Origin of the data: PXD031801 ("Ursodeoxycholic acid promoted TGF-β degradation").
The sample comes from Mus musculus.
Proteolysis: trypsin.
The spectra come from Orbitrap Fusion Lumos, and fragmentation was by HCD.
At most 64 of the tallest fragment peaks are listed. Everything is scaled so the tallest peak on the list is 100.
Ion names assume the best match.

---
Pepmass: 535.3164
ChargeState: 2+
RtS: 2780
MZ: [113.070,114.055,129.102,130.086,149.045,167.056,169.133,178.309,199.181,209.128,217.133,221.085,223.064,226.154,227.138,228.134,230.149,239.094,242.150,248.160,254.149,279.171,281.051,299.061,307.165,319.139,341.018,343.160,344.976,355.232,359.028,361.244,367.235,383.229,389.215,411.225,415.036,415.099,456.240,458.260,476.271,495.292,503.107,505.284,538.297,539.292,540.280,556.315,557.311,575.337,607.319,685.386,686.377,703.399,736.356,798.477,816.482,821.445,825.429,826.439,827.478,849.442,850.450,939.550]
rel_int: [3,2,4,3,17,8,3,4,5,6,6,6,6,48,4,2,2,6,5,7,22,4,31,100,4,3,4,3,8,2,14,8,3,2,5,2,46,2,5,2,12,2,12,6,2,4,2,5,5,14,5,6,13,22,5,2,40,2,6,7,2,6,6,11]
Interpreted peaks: 248.160 is y2 +TK, 361.244 is y3 +L, 476.271 is y4 +D, 575.337 is y5 +V, 703.399 is y6 +Q, 816.482 is y7 +L, 254.149 is b2 +(+26)-NL, 367.235 is b3 +L, 495.292 is b4 +Q, 129.102 is y1-H2O, 130.086 is y1-NH3, 230.149 is y2-H2O, 458.260 is y4-H2O, 279.171 is y5-H2O++, 685.386 is y6-H2O, 686.377 is y6-NH3, 798.477 is y7-H2O, 113.070 is a1, 226.154 is a2, 343.160 is internal-QVD, 355.232 is internal-LLQ
Peptide candidates:
#1 (+26)-NLLQVDLTK (prob. 90%)
Monoisotopic mass: 1068.6179 Da
Error: +0.3 ppm
Explained intensity: 36%
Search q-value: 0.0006
Order not shown by the fragments: N1-L2, T8-K9